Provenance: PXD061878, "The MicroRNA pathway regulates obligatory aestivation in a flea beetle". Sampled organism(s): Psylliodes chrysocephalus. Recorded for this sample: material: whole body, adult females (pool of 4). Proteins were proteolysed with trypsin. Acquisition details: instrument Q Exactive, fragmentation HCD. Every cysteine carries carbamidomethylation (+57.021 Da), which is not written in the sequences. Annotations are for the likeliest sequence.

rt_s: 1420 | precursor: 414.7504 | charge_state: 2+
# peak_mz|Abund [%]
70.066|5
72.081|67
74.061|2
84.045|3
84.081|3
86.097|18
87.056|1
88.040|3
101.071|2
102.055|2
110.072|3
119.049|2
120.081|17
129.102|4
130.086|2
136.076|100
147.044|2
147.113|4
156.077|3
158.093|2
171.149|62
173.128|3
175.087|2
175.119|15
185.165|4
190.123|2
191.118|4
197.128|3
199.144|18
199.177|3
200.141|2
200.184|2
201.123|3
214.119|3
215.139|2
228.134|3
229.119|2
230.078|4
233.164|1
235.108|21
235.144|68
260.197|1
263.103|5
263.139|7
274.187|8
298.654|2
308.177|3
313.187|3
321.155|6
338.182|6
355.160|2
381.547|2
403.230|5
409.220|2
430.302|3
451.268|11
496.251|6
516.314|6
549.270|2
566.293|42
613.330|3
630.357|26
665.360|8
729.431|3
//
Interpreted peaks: 72.081: imm. V, 171.149: a2, 630.357: y5, 199.144: b2, 86.097: imm. L/I, 175.119: y1, 274.187: y2, 516.314: y4, 403.230: y3, 613.330: y5-NH3, 313.187: b3, 729.431: y6, 84.045: imm. E-H2O, 102.055: imm. E, 158.093: y1-NH3, 87.056: imm. N
Assignment: VVNLEVR - near certain, 99%
PTMs: none; Chemical formula: C36H65N11O11; Theoretical neutral mass: 827.4865 Da; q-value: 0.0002; Source protein: Cartilage oligomeric matrix protein (PSYICH_LOCUS14746, A0A9P0D3E7); Precursor neutral mass: 827.486 Da